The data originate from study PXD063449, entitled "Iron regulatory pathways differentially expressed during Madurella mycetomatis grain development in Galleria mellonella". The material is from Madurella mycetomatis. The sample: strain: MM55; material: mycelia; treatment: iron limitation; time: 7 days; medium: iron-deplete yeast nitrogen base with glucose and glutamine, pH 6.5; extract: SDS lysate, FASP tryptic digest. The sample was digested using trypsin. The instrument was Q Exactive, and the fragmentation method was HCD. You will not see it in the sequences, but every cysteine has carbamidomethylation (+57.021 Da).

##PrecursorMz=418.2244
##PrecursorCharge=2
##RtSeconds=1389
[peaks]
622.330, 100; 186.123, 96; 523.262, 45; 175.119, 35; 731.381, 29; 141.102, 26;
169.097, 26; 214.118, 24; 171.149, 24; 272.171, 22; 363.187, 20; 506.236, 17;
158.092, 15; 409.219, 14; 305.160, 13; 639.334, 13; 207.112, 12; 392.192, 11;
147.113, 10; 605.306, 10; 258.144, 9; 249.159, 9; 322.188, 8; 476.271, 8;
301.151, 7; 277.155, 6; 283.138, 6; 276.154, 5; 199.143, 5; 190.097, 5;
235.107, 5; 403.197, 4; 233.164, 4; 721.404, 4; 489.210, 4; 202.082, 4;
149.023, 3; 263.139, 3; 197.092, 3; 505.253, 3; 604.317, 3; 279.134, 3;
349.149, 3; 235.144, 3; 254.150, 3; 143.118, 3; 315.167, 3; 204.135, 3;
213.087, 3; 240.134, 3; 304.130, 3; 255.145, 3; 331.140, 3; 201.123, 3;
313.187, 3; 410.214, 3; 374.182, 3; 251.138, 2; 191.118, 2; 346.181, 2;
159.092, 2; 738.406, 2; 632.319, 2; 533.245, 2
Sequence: NVVNSFR
Estimated probability: 99%
Modified residues: none; Theoretical neutral mass: 834.4348 Da; Precursor mass error: -0.7 ppm; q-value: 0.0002
Assignments: y1 +R 175.119 | y2 +F 322.188 | y3 +S 409.219 | y4 +N 523.262 | y5 +V 622.330 | y6 +V 721.404 | b2 +NV 214.118 | b3 +V 313.187 | y1-NH3 158.092 | y2-NH3 305.160 | y3-NH3 392.192 | y4-H2O 505.253 | y4-NH3 506.236 | y5-H2O 604.317 | y5-NH3 605.306 | b2-NH3 197.092 | a2 186.123 | int(VV-CO) 171.149 | int(VV) 199.143 | int(NS) 202.082 | int(SF-CO) 207.112 | int(SF) 235.107 | int(VNS-H2O) 283.138 | int(VNS) 301.151 | int(NSF-H2O) 331.140 | int(NSF) 349.149